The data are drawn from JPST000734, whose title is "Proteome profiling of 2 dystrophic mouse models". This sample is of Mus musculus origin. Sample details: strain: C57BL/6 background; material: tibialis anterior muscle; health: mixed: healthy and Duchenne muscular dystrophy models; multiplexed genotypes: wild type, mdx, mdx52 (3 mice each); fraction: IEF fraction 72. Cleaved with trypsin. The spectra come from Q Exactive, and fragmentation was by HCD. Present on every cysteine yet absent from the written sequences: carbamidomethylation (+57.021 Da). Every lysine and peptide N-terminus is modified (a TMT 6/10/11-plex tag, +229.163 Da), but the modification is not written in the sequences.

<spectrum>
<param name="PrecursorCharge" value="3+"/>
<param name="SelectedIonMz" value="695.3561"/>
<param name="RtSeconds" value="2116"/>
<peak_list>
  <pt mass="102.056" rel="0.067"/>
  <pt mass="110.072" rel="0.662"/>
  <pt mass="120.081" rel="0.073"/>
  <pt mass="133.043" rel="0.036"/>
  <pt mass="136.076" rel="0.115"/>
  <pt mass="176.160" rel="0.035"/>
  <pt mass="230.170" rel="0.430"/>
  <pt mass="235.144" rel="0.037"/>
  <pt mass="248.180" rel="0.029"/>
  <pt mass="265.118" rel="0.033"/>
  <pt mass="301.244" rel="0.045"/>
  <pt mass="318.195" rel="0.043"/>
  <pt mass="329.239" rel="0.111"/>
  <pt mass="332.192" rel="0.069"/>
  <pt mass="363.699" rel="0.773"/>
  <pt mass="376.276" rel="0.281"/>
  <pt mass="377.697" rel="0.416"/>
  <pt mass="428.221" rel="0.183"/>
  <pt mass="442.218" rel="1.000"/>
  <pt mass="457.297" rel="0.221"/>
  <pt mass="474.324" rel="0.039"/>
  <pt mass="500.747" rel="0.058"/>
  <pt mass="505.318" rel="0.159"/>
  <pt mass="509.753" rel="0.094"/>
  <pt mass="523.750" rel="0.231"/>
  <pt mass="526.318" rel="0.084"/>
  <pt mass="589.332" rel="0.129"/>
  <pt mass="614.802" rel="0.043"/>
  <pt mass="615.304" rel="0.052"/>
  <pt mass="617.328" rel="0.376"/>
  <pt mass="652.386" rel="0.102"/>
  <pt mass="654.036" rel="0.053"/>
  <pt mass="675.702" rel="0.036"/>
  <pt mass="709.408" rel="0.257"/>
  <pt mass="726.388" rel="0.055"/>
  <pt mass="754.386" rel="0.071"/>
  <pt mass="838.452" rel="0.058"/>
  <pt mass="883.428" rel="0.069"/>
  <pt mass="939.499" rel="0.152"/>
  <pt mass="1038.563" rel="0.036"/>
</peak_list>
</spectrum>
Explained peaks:
376.28,y1
505.32,y2
652.39,y3
709.41,y4
838.45,y5
939.50,y6
1038.56,y7
329.24,b1
457.30,b2
617.33,b3
754.39,b4
377.70,b4^2
883.43,b5
442.22,b5^2
523.75,b6^2
614.80,b8-H2O^2
301.24,a1
589.33,a3
726.39,a4
102.06,imm(E)
110.07,imm(H)
120.08,imm(F)
133.04,imm(C(cam))
136.08,imm(Y)
230.17,tag ion
615.30,b8-H2O^2+i
Leading candidate: VQCHEYVTEGFEK
Conf.: confident
Modified residues: only the fixed ones
Chemical formula: C87[13C]8H144N20[15N]2O28S
Calculated monoisotopic mass: 2083.0450 Da
Precursor mass error: +0.7 ppm
Intensity explained: 77%
Bonds covered: 12 of 12
Protein: Prostaglandin reductase 1 (Ptgr1, Q91YR9)
Protein positions: 296-308
Taxon: Mus musculus
Neutral mass: 2083.046 Da
Residues the ladder does not order: none